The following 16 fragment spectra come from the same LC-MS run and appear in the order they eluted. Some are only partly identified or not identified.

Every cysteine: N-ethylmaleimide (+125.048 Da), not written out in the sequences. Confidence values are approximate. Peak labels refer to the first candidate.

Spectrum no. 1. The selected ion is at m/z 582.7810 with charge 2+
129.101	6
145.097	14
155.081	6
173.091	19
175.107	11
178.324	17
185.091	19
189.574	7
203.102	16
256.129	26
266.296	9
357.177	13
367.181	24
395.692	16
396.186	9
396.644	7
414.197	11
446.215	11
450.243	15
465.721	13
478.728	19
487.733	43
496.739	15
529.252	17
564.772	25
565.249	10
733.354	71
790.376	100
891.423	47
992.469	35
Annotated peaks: 733.354 [y7]; 367.181 [y7^2]; 790.376 [y8 +G]; 395.692 [y8^2]; 891.423 [y9 +T]; 446.215 [y9^2]; 992.469 [y10 +T]; 496.739 [y10^2]; 173.091 [b2 +AT]; 129.101 [y1-H2O]; 487.733 [y10-H2O^2]; 155.081 [b2-H2O]; 256.129 [b3-H2O]; 357.177 [b4-H2O]; 414.197 [b5-H2O]; 145.097 [a2]; 175.107 [internal TT-CO]; 185.091 [internal TT-H2O]; 203.102 [internal TT]
Best candidate: ATTTGPADAMTK - 98%

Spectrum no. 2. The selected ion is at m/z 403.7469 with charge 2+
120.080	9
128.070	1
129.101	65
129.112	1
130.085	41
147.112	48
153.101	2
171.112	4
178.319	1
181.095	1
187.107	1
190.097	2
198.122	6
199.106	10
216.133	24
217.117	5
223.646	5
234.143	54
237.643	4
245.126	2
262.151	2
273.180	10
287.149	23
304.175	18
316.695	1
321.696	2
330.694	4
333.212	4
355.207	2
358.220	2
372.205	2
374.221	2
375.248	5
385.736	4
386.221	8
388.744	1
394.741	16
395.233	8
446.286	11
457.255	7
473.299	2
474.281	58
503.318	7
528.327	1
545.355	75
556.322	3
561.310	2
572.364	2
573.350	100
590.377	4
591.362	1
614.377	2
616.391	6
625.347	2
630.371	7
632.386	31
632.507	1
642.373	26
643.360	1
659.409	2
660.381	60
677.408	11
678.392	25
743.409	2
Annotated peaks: 147.112 [y1 +K]; 234.143 [y2 +S]; 333.212 [y3 +V]; 503.318 [y5 +VA]; 659.409 [y6 +R]; 304.175 [b2 +FR]; 474.281 [b4 +VA]; 237.643 [b4^2]; 573.350 [b5 +V]; 660.381 [b6 +S]; 330.694 [b6^2]; 129.101 [y1-H2O]; 130.085 [y1-NH3]; 216.133 [y2-H2O]; 217.117 [y2-NH3]; 287.149 [b2-NH3]; 386.221 [b3-NH3]; 457.255 [b4-NH3]; 556.322 [b5-NH3]; 642.373 [b6-H2O]; 643.360 [b6-NH3]; 375.248 [a3]; 446.286 [a4]; 545.355 [a5]; 632.386 [a6]; 394.741 [precursor-H2O^2]; 395.233 [precursor-NH3^2]; 171.112 [internal VA]; 187.107 [internal VS]; 120.080 [immonium F]; 129.112 [immonium R]
Best candidate: FRVAVSK - 55%

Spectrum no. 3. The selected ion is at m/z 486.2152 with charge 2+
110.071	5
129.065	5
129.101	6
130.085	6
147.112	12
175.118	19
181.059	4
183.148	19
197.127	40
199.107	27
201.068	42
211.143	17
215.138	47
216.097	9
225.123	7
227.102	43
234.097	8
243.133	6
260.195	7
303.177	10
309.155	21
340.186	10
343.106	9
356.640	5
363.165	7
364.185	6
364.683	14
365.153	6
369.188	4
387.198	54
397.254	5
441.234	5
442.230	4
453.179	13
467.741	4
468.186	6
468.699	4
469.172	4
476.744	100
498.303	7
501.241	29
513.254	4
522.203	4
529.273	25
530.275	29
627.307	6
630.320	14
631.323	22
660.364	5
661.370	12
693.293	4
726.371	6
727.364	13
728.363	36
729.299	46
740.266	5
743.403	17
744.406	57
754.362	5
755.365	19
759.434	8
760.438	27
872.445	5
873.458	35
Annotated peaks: 175.118 [y1 +R]; 387.198 [y3 +PD]; 501.241 [y4 +N]; 729.299 [y5 +C]; 365.153 [y5^2]; 243.133 [b2 +EL]; 369.188 [y3-H2O]; 356.640 [y5-NH3^2]; 225.123 [b2-H2O]; 453.179 [b3-H2O]; 215.138 [a2]
Best candidate: ELCNPDR - 50%

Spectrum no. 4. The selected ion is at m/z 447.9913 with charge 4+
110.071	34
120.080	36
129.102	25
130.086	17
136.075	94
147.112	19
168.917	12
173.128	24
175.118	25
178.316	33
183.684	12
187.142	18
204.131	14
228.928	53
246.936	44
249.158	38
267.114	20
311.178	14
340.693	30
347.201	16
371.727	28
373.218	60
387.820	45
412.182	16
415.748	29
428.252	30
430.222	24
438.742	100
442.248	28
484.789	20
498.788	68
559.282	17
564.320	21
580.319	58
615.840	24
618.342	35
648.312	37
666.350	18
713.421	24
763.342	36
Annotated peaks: 175.118 [y1 +R]; 373.218 [y3 +PT]; 559.282 [y5 +AD]; 442.248 [b8^2]; 498.788 [b9^2 +L]; 580.319 [b10^2 +Y]; 615.840 [b11^2 +A]; 136.075 [immonium Y]
Best candidate: RRQQGASVLYAADPTR - 90%

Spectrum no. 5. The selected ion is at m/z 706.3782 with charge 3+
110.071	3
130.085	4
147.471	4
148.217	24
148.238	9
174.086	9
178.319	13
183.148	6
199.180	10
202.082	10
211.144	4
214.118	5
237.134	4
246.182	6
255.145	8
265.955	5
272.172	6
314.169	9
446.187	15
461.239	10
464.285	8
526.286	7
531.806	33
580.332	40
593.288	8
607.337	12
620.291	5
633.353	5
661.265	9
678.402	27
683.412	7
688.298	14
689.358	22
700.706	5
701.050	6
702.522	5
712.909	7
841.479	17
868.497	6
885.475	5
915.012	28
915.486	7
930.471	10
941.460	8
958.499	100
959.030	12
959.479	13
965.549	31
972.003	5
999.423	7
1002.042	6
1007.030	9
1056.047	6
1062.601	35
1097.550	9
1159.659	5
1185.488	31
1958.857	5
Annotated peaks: no ion series assigned
Best candidate: unidentified

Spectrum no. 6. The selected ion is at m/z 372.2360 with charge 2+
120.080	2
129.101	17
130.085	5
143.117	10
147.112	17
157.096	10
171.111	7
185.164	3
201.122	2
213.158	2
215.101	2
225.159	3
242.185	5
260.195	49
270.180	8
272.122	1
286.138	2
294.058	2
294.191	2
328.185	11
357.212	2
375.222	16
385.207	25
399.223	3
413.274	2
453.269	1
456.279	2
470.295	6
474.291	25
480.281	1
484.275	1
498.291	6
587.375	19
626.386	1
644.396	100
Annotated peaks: 147.112 [y1 +K]; 260.195 [y2 +I]; 375.222 [y3 +D]; 474.291 [y4 +V]; 587.375 [y5 +I]; 294.191 [y5^2]; 644.396 [y6 +G]; 157.096 [b2 +VG]; 270.180 [b3 +I]; 484.275 [b5 +VD]; 130.085 [y1-NH3]; 357.212 [y3-H2O]; 456.279 [y4-H2O]; 626.386 [y6-H2O]; 129.101 [a2]; 242.185 [a3]; 143.117 [internal GI-CO]; 171.111 [internal GI]; 185.164 [internal IV-CO]; 213.158 [internal IV]; 215.101 [internal VD]; 328.185 [internal IVD]; 385.207 [internal GIVD]
Best candidate: VGIVDIK - 95%

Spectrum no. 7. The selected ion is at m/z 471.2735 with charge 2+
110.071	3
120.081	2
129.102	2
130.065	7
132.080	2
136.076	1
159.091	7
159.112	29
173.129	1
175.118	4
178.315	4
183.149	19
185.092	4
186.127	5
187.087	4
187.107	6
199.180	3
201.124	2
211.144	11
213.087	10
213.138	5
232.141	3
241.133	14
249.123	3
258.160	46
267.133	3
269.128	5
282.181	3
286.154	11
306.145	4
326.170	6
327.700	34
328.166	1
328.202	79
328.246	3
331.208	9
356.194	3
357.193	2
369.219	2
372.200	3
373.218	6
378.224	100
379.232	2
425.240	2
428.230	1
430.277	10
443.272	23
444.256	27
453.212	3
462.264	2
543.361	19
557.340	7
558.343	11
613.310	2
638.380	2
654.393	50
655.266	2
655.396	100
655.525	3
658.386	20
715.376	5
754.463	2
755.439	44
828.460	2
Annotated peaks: 175.118 [y1 +R]; 232.141 [y2 +G]; 331.208 [y3 +V]; 430.277 [y4 +V]; 543.361 [y5 +L]; 658.386 [y6 +D]; 755.439 [y7 +P]; 378.224 [y7^2]; 187.107 [b2 +SV]; 369.219 [y7-H2O^2]; 159.112 [a2]; 462.264 [precursor-H2O^2]; 326.170 [internal PDL]; 425.240 [internal VPDL]
Best candidate: SVPDLVVGR - 99%
Apparently also in the isolation window: WVPIAPTR, charge 2, m/z 470.27; its peaks: 286.154 [b2]; 373.218 [y3]; 444.256 [y4]; 557.340 [y5]; 654.393 [y6]

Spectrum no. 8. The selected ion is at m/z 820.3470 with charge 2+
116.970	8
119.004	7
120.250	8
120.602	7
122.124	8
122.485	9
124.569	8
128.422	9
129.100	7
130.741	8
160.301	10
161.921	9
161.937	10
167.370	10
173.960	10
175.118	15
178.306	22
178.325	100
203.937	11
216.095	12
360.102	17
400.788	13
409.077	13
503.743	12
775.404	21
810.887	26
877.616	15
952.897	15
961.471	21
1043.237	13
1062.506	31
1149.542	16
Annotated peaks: 175.118 [y1 +R]; 775.404 [y6]; 961.471 [y7 +W]; 1062.506 [y8 +T]; 1149.542 [y9 +S]; 360.102 [b3 +DED]
Best candidate: DEDMSTWTEEQLR - 98%

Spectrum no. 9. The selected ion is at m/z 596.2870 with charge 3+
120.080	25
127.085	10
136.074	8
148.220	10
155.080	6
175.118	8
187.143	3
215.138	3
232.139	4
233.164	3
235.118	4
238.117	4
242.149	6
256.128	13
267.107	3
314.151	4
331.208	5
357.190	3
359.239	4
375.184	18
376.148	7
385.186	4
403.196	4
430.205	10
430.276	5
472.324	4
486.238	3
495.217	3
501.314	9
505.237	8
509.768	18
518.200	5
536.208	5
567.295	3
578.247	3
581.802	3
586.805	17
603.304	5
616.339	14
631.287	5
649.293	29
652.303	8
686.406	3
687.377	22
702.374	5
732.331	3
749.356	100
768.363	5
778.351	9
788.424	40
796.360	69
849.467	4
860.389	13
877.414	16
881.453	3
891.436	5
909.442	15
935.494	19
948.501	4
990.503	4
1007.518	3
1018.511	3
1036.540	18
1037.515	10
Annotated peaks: no ion series assigned
Best candidate: none found

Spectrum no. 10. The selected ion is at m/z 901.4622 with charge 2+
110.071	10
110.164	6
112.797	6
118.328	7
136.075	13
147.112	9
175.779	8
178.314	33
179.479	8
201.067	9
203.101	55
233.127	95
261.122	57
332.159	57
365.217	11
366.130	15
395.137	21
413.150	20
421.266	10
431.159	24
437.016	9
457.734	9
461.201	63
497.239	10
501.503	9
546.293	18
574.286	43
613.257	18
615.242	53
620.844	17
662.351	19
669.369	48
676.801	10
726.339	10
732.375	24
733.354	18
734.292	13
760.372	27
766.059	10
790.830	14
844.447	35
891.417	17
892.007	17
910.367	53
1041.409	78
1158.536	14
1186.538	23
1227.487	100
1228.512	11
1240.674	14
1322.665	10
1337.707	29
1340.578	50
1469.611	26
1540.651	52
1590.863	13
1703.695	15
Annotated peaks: no ion series assigned
Best candidate: not identified

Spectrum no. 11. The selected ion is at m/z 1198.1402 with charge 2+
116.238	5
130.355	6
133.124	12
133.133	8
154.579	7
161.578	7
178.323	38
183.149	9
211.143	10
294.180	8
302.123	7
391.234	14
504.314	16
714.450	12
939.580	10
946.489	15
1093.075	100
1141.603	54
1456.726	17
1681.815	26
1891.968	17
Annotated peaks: 1456.726 [y14]; 1681.815 [y16 +PQ]; 1891.968 [y18 +PL]; 946.489 [y18^2]; 1093.075 [y21^2 +PPV]; 1141.603 [y22^2 +P]; 211.143 [b2 +LP]; 504.314 [b5 +PPV]; 714.450 [b7 +PL]; 939.580 [b9 +PQ]; 183.149 [a2]; 294.180 [internal PPV]; 391.234 [internal PPPV]
Best candidate: LPPPVPLPQPPSAQQVTPASSMR - 60%

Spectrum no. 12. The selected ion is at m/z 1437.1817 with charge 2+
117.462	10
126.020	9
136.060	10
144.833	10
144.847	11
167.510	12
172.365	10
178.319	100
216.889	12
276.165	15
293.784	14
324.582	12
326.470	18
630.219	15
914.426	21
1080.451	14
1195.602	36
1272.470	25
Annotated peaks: 276.165 [y2 +TR]; 914.426 [y8]; 1195.602 [y11 +PAI]
Best candidate: SPSSSSLPFAQSSVANMPAISYSSVDTR - 60%

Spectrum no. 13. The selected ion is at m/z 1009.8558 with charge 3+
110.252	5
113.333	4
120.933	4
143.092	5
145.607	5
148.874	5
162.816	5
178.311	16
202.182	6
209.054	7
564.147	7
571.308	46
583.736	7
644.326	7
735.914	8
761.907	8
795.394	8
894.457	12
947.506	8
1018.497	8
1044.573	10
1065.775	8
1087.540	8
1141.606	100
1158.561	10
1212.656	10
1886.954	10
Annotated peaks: 947.506 [y9]; 1044.573 [y10 +P]; 1141.606 [y11 +P]; 571.308 [y11^2]; 1212.656 [y12 +A]; 1158.561 [b11]; 1886.954 [b19]
Best candidate: VVSFPYPPPSSPLATSTSAPPSGDEIVVTK - 60%

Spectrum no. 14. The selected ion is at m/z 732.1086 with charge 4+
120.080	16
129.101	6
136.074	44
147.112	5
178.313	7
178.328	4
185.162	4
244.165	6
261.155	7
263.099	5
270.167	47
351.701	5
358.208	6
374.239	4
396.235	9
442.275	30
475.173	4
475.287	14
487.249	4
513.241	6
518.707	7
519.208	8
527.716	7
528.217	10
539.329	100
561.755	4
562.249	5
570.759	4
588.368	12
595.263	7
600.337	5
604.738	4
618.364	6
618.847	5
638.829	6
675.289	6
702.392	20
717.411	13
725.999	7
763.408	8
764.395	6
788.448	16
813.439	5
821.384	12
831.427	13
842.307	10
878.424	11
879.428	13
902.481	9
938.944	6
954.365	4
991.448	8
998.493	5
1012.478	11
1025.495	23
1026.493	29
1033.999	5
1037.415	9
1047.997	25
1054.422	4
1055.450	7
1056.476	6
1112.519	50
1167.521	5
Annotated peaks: no ion series assigned
Best candidate: no reliable match

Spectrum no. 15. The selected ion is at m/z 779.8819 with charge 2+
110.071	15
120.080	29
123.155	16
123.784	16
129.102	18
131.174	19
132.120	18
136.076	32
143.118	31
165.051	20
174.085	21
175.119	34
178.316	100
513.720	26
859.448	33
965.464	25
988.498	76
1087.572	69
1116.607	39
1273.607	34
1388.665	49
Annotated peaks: 175.119 [y1 +R]; 859.448 [y7]; 988.498 [y8 +E]; 1087.572 [y9 +V]; 1273.607 [y11 +GE]; 1388.665 [y12 +D]; 143.118 [a2]
Best candidate: AVDGEVEDLVDELR - 90%

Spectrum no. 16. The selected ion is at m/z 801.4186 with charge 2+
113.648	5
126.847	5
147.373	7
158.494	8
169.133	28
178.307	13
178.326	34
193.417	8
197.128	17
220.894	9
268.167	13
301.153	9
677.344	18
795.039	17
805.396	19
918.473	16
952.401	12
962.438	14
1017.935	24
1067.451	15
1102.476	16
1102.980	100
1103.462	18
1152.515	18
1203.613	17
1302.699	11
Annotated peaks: 677.344 [y7]; 805.396 [y8 +Q]; 918.473 [y9 +I]; 1203.613 [y12 +DAV]; 1302.699 [y13 +V]
Best candidate: EAVVDAVIQGMGGLSR - 90%

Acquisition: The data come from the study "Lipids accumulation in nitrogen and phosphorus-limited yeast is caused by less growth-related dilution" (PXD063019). The study's record names Yarrowia lipolytica and Rhodotorula toruloides. Sample conditions: strain: IFO0880; material: cells; method: label-free data-dependent acquisition, Orbitrap Fusion Lumos. Protein digestion was performed with trypsin. MS2 fragmentation method: HCD.